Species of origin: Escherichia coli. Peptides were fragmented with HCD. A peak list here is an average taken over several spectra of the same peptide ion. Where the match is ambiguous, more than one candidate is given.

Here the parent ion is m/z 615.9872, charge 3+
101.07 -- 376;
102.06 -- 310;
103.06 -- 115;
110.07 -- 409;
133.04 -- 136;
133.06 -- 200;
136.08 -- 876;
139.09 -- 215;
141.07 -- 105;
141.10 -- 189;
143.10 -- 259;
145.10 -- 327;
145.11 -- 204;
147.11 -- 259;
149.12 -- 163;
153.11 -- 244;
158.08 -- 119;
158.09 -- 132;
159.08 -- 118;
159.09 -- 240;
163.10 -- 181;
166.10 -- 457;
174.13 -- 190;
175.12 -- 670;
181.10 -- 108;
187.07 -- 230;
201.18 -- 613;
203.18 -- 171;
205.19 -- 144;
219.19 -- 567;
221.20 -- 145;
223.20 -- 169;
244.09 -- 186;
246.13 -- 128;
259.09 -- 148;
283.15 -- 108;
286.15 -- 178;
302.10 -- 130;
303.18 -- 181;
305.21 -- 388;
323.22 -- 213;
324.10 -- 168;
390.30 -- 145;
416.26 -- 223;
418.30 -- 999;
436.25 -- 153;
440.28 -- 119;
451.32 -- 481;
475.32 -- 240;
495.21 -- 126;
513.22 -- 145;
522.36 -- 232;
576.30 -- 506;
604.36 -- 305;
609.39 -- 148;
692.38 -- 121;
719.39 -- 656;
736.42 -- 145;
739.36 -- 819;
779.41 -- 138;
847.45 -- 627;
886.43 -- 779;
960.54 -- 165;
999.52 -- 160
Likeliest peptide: (+304.21)-IGEDQLFYC(+57.02)LQR, 99%
Modified residues: an iTRAQ 8-plex tag on the N-terminus and carbamidomethylation on C9
Elemental formula: C75[13C]7H128N21[15N]O24S
Intensity explained: 54%
Source protein: Iron-sulfur cluster assembly protein SufB (sufB, P77522)
Protein positions: 440-451
Protein's organism: Escherichia coli
Order taken from the database: none
What each peak is:
Imm-Q 101.07
Imm-E 102.06
Imm-C(cam) 133.04
Imm-Y 136.08
y1-NH3 158.09
internal-GE-CO 159.08
y1 175.12
internal-GE 187.07
internal-DQ 244.09
y2-NH3 286.15
internal-GED 302.10
y2 303.18
whole tag 305.21
internal-YC(+57.02) 324.10
a1 390.30
y3 416.26
b1 418.30
b2 475.32
y4 576.30
b3 604.36
b4 719.39
y5 739.36
b5 847.45
y6 886.43
b6 960.54
y7 999.52